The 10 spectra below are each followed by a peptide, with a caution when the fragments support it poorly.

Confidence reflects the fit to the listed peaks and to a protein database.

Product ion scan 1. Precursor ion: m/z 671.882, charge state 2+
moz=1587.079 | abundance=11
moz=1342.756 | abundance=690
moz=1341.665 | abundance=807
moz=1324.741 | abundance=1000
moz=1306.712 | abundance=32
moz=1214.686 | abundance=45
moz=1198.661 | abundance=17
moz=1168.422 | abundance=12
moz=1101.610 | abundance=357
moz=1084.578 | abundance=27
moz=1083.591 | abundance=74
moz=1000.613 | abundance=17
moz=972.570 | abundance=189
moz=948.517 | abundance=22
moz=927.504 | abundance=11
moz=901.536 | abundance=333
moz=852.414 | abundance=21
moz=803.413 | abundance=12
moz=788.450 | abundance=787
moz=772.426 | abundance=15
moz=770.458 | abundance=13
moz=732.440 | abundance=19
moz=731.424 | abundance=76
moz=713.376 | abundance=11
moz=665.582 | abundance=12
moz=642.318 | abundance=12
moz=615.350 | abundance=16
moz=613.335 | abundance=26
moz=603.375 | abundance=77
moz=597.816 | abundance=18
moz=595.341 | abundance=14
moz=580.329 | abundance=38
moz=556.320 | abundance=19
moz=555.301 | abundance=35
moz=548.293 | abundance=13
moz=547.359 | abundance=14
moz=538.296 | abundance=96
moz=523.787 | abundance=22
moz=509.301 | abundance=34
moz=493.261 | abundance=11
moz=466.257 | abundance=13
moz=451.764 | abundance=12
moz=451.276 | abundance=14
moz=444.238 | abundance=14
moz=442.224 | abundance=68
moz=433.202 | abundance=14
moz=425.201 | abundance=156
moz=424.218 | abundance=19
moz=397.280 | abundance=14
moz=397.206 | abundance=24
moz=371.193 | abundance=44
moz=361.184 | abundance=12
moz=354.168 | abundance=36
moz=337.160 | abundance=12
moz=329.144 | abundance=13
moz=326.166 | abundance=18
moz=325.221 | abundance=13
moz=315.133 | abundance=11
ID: QLEALGQEK[hydroxyisobutyryl]LK (favoured, 75%); else QLEALGQEKLK[hydroxyisobutyryl] (outside chance, 15%)
Neutral mass: 1341.749 Da
Fragment assignments, taking the likeliest candidate:
603.38,y4
731.42,y5
788.45,y6
901.54,y7
451.28,y7^2
972.57,y8
1101.61,y9
1214.69,y10
371.19,b3
442.22,b4
1083.59,y9-H2O
1084.58,y9-NH3
354.17,b3-NH3
424.22,b4-H2O
425.20,b4-NH3
538.30,b5-NH3
852.41,b8-NH3
1342.76,parent

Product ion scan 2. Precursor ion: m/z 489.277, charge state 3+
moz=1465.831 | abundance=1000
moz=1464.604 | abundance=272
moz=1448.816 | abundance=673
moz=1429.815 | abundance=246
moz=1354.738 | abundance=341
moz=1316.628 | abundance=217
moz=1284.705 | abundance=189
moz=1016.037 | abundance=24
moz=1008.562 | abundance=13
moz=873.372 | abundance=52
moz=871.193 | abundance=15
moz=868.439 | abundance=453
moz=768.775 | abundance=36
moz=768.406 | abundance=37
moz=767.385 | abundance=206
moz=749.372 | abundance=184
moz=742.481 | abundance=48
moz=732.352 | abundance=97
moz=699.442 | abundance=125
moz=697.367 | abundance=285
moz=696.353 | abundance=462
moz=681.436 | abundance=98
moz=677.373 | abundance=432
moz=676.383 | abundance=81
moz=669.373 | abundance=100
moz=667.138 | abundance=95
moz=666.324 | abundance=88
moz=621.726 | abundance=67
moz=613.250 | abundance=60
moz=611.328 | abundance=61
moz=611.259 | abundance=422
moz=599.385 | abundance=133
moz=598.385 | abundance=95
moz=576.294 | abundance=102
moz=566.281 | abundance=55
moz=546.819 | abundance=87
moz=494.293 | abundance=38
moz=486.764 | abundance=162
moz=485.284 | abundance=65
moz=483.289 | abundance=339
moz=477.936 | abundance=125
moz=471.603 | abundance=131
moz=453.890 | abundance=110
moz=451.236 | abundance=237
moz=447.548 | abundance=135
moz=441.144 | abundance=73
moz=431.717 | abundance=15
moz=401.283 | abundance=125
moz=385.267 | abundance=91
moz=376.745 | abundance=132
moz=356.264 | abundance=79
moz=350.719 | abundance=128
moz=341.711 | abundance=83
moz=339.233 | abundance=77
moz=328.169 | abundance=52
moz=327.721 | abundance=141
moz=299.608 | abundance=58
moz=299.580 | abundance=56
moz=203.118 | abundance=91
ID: KAALK[hydroxyisobutyryl]TASDFISK (outside chance, 25%); else K[hydroxyisobutyryl]AALKTASDFISK (outside chance, 15%)
Neutral mass: 1464.809 Da
Fragment assignments, taking the likeliest candidate:
494.29,y4
696.35,y6
767.39,y7
868.44,y8
669.37,y12^2
598.39,b5
699.44,b6
486.76,b9^2
749.37,y7-H2O
681.44,b6-H2O
341.71,b6-NH3^2

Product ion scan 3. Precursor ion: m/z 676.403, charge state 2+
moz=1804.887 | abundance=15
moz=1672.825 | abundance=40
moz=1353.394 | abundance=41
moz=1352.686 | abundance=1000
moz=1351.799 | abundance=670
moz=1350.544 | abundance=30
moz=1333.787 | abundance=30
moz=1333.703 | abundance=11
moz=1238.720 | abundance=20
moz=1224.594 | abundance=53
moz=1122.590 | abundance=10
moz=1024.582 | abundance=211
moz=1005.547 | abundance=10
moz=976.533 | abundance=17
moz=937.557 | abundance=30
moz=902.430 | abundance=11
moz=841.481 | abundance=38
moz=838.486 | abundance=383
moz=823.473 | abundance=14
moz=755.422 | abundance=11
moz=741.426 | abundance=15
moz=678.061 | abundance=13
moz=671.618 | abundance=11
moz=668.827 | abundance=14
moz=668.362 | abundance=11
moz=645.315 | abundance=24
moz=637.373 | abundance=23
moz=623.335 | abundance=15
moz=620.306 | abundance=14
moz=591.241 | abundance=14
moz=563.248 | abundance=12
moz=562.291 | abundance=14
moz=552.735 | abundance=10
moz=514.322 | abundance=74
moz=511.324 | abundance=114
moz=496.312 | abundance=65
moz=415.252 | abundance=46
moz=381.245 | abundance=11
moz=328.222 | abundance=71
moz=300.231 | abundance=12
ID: LK[hydroxyisobutyryl]SVPMVPPGIK (probable, 90%)
Mods: hydroxyisobutyrylation on K2
Neutral mass: 1350.791 Da
Fragment assignments:
511.32,y5
741.43,y7
838.49,y8
937.56,y9
1024.58,y10
1238.72,y11
328.22,b2
415.25,b3
514.32,b4
841.48,b7
496.31,b4-H2O
823.47,b7-H2O
300.23,a2
1351.80,parent

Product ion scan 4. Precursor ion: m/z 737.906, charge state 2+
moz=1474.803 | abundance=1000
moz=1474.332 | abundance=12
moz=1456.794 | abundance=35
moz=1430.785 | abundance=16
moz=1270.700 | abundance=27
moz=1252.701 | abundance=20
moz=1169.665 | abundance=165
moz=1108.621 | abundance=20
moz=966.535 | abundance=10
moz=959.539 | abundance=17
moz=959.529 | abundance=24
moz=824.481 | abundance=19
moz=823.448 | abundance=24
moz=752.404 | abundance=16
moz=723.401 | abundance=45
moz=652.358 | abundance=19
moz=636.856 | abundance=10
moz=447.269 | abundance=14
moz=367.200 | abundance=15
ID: GFTPLHVAAK[hydroxyisobutyryl]YGK (probable, 85%)
Mods: hydroxyisobutyrylation on K10
Neutral mass: 1473.797 Da
Fragment assignments:
367.20,y3
652.36,y5
723.40,y6
959.53,y8
1169.67,y10
1270.70,y11
752.40,b7
823.45,b8
1108.62,b10
1252.70,y11-H2O
1474.80,parent
447.27,PLHV internal

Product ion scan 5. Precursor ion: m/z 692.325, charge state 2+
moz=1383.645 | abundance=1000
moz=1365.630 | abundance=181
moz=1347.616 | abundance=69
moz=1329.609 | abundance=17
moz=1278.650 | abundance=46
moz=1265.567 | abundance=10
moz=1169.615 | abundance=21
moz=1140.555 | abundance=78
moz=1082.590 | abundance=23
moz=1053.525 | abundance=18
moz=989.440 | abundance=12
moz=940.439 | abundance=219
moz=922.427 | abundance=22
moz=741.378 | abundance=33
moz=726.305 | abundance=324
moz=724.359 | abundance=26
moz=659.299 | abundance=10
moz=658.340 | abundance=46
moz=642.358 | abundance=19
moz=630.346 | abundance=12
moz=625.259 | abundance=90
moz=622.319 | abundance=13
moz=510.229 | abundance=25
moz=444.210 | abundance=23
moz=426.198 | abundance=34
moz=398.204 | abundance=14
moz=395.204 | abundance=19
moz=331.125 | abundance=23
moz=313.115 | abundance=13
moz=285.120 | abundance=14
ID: ENSLK[hydroxyisobutyryl]TDDYGR (probable, 90%)
Mods: hydroxyisobutyrylation on K5
Neutral mass: 1382.635 Da
Fragment assignments:
395.20,y3
510.23,y4
625.26,y5
726.31,y6
940.44,y7
1053.53,y8
1140.56,y9
331.13,b3
444.21,b4
658.34,b5
989.44,b8
922.43,y7-H2O
313.12,b3-H2O
426.20,b4-H2O
741.38,b6-H2O
630.35,a5
1383.65,parent

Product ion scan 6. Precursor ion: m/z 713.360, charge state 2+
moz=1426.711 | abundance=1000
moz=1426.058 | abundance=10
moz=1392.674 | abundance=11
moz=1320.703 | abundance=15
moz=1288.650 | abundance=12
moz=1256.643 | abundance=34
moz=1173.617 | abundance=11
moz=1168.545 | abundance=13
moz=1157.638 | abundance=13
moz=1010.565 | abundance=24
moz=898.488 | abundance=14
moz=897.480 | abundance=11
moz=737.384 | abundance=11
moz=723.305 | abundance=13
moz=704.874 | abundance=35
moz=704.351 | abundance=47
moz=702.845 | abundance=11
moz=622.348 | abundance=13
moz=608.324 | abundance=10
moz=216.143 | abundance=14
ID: HDYIFK[hydroxyisobutyryl]DVFR (uncertain, 40%)
Neutral mass: 1424.705 Da
Fragment assignments:
897.48,y6
1010.57,y7
1173.62,y8
1288.65,y9
704.35,parent-H2O^2

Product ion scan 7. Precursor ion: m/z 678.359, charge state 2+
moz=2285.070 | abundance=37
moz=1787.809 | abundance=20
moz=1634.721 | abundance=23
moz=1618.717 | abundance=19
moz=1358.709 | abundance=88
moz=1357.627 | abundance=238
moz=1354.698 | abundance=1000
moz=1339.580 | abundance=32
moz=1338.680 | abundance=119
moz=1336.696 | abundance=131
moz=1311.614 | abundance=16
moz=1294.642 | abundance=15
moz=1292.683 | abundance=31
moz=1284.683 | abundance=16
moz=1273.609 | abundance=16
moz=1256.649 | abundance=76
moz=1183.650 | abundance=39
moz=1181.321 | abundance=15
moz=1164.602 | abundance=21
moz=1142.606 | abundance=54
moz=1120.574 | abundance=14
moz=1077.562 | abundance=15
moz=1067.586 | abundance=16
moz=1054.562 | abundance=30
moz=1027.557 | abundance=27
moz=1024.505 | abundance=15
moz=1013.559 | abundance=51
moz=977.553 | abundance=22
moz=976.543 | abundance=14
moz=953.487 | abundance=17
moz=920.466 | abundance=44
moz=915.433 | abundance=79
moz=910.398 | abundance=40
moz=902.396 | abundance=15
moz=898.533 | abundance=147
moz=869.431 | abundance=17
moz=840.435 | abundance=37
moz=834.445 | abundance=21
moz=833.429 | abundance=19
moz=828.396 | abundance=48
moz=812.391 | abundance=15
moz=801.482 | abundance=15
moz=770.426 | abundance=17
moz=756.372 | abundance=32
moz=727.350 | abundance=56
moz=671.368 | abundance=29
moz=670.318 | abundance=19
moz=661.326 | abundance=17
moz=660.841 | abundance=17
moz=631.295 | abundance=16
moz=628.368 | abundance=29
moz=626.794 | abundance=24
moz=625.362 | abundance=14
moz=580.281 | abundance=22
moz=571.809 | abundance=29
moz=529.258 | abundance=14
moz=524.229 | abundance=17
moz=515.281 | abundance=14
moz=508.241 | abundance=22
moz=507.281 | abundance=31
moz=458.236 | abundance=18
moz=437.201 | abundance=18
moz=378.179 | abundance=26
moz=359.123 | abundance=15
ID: VNEDPK[hydroxyisobutyryl]DALLR (uncertain, 40%)
Neutral mass: 1354.703 Da
Fragment assignments:
801.48,y6
898.53,y7
1013.56,y8
507.28,y8^2
1142.61,y9
571.81,y9^2
1256.65,y10

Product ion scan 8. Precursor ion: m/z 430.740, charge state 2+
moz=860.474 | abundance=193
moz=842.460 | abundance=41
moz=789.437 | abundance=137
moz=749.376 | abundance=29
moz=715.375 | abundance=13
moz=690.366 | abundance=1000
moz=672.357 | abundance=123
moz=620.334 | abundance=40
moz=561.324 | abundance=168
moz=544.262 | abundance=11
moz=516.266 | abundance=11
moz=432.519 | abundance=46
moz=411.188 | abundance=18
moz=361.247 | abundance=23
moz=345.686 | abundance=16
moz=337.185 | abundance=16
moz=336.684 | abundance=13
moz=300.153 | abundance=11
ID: AVEEAK[hydroxyisobutyryl]K (favoured, 65%); else AVEEAKK[hydroxyisobutyryl] (outside chance, 25%)
Neutral mass: 859.465 Da
Fragment assignments, taking the likeliest candidate:
361.25,y2
561.32,y4
690.37,y5
345.69,y5^2
789.44,y6
300.15,b3
672.36,y5-H2O
336.68,y5-H2O^2
411.19,b4-H2O
860.47,parent
544.26,EEAK[hydroxyisobutyryl] internal

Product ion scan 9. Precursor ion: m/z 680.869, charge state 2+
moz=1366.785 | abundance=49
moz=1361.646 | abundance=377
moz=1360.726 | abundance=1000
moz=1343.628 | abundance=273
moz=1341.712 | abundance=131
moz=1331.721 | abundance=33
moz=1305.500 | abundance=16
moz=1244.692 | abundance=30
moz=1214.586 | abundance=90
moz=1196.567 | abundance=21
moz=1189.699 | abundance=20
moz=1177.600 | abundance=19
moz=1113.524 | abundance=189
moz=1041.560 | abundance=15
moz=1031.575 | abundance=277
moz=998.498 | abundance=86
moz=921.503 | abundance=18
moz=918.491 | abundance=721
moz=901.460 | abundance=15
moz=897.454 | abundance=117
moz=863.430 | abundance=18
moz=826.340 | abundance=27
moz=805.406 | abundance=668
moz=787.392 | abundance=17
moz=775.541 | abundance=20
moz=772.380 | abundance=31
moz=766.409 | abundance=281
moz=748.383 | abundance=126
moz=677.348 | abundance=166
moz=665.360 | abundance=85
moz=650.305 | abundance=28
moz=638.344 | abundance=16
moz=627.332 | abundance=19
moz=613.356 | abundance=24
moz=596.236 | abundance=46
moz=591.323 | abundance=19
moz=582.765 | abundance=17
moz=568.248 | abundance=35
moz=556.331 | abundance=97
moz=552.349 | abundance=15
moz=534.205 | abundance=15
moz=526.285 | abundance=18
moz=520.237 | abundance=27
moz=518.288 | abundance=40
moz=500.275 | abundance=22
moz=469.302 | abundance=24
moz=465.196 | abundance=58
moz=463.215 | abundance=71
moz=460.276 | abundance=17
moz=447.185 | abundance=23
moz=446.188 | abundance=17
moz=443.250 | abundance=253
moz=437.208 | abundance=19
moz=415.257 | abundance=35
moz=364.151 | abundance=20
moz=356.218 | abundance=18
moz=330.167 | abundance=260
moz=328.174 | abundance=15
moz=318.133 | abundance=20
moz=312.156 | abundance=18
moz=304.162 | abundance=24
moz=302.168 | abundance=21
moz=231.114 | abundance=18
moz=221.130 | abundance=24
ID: DK[hydroxyisobutyryl]ILGATIDNSK (probable, 90%)
Mods: hydroxyisobutyrylation on K2
Neutral mass: 1359.723 Da
Fragment assignments:
463.22,y4
677.35,y6
748.38,y7
805.41,y8
918.49,y9
1031.58,y10
330.17,b2
443.25,b3
556.33,b4
613.36,b5
446.19,y4-NH3
787.39,y8-H2O
901.46,y9-NH3
312.16,b2-H2O
302.17,a2
415.26,a3
1360.73,parent

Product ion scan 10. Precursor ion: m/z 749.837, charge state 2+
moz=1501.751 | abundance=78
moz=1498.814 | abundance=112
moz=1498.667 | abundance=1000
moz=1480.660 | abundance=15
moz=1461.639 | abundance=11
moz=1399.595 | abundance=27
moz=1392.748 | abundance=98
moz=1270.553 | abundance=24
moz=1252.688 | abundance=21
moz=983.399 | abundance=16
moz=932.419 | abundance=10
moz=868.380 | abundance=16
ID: VEK[Lactyl]SDHYFMDR (uncertain, 40%)
Neutral mass: 1497.659 Da
Fragment assignments:
868.38,y6
983.40,y7
1270.55,y9
1399.60,y10
1498.67,parent

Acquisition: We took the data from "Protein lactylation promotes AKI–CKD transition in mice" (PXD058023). The sample originates from Mus musculus. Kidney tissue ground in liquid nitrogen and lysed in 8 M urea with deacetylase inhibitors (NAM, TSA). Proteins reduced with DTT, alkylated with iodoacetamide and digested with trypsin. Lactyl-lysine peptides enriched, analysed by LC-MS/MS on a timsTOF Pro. The peptides come from proteins digested with trypsin. For these measurements the instrument was timsTOF Pro. The peak lists were processed by MaxQuant, which moves fragments of known charge to their 1+ m/z.